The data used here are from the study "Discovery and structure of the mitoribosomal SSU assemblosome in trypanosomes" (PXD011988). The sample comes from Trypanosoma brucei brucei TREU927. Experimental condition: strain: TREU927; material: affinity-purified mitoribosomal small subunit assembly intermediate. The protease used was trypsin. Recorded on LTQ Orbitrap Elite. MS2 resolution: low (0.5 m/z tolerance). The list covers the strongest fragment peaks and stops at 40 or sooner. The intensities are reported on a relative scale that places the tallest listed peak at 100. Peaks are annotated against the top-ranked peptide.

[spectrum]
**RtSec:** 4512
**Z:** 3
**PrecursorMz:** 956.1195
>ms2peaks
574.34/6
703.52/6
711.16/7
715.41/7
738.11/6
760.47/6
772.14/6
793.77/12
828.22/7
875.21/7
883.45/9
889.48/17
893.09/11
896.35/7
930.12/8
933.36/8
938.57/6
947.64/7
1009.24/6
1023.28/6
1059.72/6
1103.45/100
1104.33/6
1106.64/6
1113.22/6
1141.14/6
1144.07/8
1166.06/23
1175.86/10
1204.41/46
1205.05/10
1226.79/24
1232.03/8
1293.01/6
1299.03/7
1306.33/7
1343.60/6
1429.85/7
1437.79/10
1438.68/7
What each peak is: 574.34 -> y5 | 703.52 -> y6 +E | 760.47 -> y7 +G | 889.48 -> y8 +E | 1059.72 -> y10 +VA | 1429.85 -> y14 | 715.41 -> y14^2 | 772.14 -> y15^2 +L | 1226.79 -> y24^2 | 1437.79 -> b13 | 1175.86 -> b23^2 | 1232.03 -> b24^2 +L | 1438.68 -> b13 M+1
Hits:
#1 EWVPTGDFSAFSLPDSAVAEGEGLEQK [strong, 90%]
Chemical formula: C128H188N30O45; Calculated mass: 2865.3345 Da; Precursor error: +0.8 ppm; Matched intensity: 26%; Bonds covered: 10 of 26; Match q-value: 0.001; From protein: Uncharacterized protein (Tb09.160.1310, Q38FQ5); Residues whose order the peaks leave open: E1-V3, P4-S12, P14-A17, V18-A19, E25-K27